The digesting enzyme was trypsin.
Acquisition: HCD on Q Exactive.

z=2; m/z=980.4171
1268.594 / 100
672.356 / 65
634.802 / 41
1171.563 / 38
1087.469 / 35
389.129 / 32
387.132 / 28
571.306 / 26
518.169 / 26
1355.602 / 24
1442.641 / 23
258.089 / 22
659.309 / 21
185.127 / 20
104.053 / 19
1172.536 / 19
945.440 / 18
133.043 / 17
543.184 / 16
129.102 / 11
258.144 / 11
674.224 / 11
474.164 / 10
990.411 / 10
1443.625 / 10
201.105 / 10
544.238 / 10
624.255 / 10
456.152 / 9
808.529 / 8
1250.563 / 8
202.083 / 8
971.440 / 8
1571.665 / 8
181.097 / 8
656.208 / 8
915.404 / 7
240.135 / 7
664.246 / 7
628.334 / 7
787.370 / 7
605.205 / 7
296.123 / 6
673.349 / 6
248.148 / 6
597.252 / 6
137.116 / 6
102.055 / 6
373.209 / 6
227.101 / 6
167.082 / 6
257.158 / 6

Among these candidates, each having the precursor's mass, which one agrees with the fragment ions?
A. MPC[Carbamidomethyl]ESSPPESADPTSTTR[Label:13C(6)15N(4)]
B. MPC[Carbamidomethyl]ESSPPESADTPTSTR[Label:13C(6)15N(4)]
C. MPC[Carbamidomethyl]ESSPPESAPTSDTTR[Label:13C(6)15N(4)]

B, namely MPC[Carbamidomethyl]ESSPPESADTPTSTR[Label:13C(6)15N(4)].

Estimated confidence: 99%
Fragment ions:
1268.594	y12
672.356	y6
634.802	y12++
1171.563	y11
389.129	b3
387.132	internal-PC[Carbamidomethyl]E
571.306	y5
518.169	b4
1442.641	y14
258.089	internal-PC[Carbamidomethyl]
185.127	y1
104.053	M immonium
945.440	y9
133.043	C(cam) immonium
674.224	b6-H2O
474.164	internal-PC[Carbamidomethyl]ES
201.105	a2
787.370	y7
605.205	b5
597.252	internal-PPESAD
102.055	E immonium
373.209	y3
227.101	internal-PE